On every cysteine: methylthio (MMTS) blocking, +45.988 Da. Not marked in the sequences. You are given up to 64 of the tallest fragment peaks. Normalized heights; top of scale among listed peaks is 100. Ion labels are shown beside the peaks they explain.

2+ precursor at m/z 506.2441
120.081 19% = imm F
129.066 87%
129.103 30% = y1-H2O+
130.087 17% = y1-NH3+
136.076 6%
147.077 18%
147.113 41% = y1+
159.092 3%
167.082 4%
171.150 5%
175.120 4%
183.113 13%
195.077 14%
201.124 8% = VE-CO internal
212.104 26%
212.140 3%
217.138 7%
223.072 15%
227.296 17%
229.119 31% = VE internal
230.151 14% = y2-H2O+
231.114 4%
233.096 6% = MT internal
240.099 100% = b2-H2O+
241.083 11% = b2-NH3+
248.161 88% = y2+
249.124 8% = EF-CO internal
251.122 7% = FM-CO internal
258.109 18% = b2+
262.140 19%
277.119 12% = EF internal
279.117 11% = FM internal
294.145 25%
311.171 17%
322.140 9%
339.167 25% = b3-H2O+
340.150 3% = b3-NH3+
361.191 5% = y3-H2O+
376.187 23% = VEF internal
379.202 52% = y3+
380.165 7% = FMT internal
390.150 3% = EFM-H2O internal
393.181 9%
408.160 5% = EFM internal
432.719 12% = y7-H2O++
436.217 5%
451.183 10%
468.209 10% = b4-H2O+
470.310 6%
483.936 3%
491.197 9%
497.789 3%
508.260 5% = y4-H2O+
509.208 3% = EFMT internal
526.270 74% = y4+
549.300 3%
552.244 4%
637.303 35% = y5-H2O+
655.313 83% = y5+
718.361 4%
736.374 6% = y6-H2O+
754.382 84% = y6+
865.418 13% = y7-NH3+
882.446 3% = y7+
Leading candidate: EQVEFMTK
Conf.: 99%
Next best: none
Chemical formula: C44H70N10O15S; Calculated mass: 1010.4743 Da; Intensity explained: 71%; Bond coverage: 7 of 7; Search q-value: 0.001

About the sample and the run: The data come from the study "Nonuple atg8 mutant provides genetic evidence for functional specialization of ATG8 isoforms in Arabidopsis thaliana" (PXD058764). Source species: Arabidopsis thaliana. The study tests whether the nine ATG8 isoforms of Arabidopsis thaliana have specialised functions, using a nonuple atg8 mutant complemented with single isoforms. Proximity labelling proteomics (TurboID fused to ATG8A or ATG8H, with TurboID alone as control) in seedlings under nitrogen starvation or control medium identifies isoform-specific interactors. Recorded for this sample: strain: Col-0; material: seedlings, 7-day-old; extract: streptavidin pull-down of biotinylated proteins, on-bead trypsin digest. Proteins were cut into peptides with trypsin. Setup: Orbitrap Exploris 480, HCD.